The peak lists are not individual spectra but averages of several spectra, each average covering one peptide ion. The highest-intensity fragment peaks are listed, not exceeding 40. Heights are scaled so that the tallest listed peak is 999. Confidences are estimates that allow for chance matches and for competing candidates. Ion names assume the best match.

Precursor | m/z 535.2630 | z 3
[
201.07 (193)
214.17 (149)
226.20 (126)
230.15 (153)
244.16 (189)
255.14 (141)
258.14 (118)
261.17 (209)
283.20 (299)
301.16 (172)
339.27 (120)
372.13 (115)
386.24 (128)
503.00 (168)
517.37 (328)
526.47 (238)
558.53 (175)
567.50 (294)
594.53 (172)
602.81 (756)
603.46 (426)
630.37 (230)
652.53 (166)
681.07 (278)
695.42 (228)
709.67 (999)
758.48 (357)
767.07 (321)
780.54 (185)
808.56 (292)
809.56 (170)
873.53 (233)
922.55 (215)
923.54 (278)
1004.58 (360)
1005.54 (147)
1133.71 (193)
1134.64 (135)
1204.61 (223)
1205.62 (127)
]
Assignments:
517.37 y4
630.37 y5 +I
758.48 y6 +K
873.53 y7 +D
1004.58 y8 +M
503.00 y8^2+
1133.71 y9 +E
567.50 y9^2+
1204.61 y10 +A
602.81 y10^2+
652.53 y11^2+ +V
681.07 y12^2+ +G
709.67 y13^2+ +G
767.07 y14^2+ +N[Deamidated]
244.16 b3 +AN[Deamidated]G
301.16 b4 +G
258.14 y2-NH3
386.24 y3-NH3
558.53 y9-H2O^2+
226.20 b3-H2O
283.20 b4-H2O
1005.54 y8 13C
1134.64 y9 13C
1205.62 y10 13C
Match: AN[Deamidated]GGVAEMDKINQQK - secure
Molecular formula: C65H110N20O25S
Explained intensity: 67%
Backbone bonds with an ion: 11 of 14
Species: Escherichia coli
Order taken from the database: N12-K15

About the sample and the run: Species: Escherichia coli. Fragmented by HCD. Expect fragment mass errors of up to 0.5 m/z.